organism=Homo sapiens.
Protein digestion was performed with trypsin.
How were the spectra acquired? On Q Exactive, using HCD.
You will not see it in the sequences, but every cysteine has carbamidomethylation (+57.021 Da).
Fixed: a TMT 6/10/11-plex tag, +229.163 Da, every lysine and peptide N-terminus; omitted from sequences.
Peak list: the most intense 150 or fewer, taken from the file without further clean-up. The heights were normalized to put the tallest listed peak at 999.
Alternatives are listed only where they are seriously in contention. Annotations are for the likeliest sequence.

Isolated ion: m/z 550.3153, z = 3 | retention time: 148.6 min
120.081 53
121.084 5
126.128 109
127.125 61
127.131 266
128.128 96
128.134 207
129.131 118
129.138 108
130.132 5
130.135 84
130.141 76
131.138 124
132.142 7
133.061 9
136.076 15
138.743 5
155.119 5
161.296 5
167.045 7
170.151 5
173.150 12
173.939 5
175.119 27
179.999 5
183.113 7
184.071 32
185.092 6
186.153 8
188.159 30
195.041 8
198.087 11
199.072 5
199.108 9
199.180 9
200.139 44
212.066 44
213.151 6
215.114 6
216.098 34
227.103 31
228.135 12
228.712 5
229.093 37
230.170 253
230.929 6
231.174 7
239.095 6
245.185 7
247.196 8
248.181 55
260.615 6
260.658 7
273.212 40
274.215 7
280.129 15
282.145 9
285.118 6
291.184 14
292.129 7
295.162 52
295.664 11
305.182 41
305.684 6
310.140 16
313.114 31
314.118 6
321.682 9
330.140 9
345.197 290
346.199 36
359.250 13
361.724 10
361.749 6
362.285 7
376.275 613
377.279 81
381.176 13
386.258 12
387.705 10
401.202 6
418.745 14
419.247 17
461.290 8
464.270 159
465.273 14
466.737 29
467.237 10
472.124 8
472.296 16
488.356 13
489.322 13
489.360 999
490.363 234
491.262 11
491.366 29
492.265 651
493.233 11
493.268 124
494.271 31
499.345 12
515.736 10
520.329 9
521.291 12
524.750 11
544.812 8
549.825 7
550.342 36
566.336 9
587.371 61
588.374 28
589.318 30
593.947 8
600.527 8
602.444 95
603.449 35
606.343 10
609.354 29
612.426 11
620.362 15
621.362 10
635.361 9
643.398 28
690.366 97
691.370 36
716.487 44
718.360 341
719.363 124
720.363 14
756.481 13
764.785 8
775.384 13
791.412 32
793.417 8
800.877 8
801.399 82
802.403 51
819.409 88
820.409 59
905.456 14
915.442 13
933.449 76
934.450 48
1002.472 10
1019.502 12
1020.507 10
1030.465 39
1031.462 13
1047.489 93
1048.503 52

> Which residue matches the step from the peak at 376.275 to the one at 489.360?
The gap is 113.085, which matches leucine or isoleucine (L/I), residue mass 113.084.

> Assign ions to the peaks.
y2: 489.360
b2: 492.265
y1: 376.275
b4: 718.360
b1: 345.197
tag reporter: 127.131
whole tag: 230.170
y2 iso1: 490.363
tag reporter: 128.134
a2: 464.270
tag reporter: 131.138
b2 iso1: 493.268
b4 iso1: 719.363
tag reporter: 129.131
tag reporter: 126.128
tag reporter: 129.138
a4: 690.366
tag reporter: 128.128
y3: 602.444
b7: 1047.489
b5: 819.409
tag reporter: 130.135
b5-H2O: 801.399
y1 iso1: 377.279
tag reporter: 130.141
b6: 933.449
tag reporter: 127.125
b5 iso1: 820.409
immonium F: 120.081
b5-H2O iso1: 802.403
b6 iso1: 934.450
int NI-CO: 200.139
y4: 716.487
b7-NH3: 1030.465
int NN: 229.093
b1 iso1: 346.199
a4 iso1: 691.370
y3 iso1: 603.449
int TN: 216.098
a5: 791.412
int PE: 227.103
b2 iso2: 494.271
b3: 589.318
y2 iso2: 491.366
a2 iso1: 465.273
b4 iso2: 720.363
a6: 905.456
y1-NH3: 359.250
b6-H2O: 915.442
b7-NH3 iso1: 1031.462
int NI: 228.135
a7: 1019.502
int TN-H2O: 198.087
a7 iso1: 1020.507
int PE-CO: 199.108
int TNN: 330.140
whole tag iso1: 231.174
tag reporter iso1: 132.142
y2++: 245.185
tag reporter: 130.132
immonium F iso1: 121.084

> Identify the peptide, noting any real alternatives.
DFPETNNILK, firm

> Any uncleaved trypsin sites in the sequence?
No, none.

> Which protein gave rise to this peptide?
GMP synthase [glutamine-hydrolyzing] (GMPS, P49915), residues 458 to 467.

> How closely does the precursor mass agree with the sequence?
theoretical_mz=550.3152; error=+0.2 ppm.

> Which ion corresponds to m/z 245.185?
What appears at m/z 245.185 is y2++, namely the last 2 residues (LK), charge 2+.